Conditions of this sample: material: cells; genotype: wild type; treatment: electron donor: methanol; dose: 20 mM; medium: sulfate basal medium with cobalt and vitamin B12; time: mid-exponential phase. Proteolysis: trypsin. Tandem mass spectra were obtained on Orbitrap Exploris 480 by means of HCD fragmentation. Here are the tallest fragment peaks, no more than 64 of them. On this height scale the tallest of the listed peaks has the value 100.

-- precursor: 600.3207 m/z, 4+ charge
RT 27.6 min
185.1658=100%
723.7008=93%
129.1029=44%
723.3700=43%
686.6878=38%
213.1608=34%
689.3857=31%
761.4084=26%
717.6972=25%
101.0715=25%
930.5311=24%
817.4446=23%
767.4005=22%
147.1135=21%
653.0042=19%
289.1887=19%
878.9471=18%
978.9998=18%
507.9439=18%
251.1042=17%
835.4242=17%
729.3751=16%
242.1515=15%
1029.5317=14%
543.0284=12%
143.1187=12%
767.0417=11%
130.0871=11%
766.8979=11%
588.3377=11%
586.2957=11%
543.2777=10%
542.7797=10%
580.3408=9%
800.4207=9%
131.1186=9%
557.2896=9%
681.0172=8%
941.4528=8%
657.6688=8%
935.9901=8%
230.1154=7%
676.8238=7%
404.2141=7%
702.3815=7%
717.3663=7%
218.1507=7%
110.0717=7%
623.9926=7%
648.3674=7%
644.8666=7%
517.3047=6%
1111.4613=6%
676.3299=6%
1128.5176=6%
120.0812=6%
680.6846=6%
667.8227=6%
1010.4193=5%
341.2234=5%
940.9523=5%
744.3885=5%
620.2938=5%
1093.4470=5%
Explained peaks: 147.1135 (y_1 +K); 218.1507 (y_2 +A); 289.1887 (y_3 +A); 404.2141 (y_4 +D); 517.3047 (y_5 +L); 588.3377 (y_6 +A); 689.3857 (y_7 +T); 817.4446 (y_8 +Q); 930.5311 (y_9 +L); 580.3408 (y_11++ +TK); 644.8666 (y_12++ +E); 702.3815 (y_13++ +D); 766.8979 (y_14++ +E); 835.4242 (y_15++ +H); 557.2896 (y_15+++); 878.9471 (y_16++ +S); 586.2957 (y_16+++); 623.9926 (y_17+++ +L); 978.9998 (y_18++ +S); 653.0042 (y_18+++); 1029.5317 (y_19++ +T); 686.6878 (y_19+++); 729.3751 (y_20+++ +Q); 213.1608 (b_2 +VL); 341.2234 (b_3 +Q); 620.2938 (b_11++); 129.1029 (y_1-H2O); 130.0871 (y_1-NH3); 800.4207 (y_8-NH3); 185.1658 (a_2); 230.1154 (int. QT); 242.1515 (int. LQ); 101.0715 (Q immonium); 110.0717 (H immonium)
Ranked matches:
1. VLQTSLSHEDETKLQTALDAAK (prob. 0.99)
Mods: none
Explained intensity: 60%
Bond coverage: 19 of 21
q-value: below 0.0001
Stretches of unproven order: V1-L2, T12-K13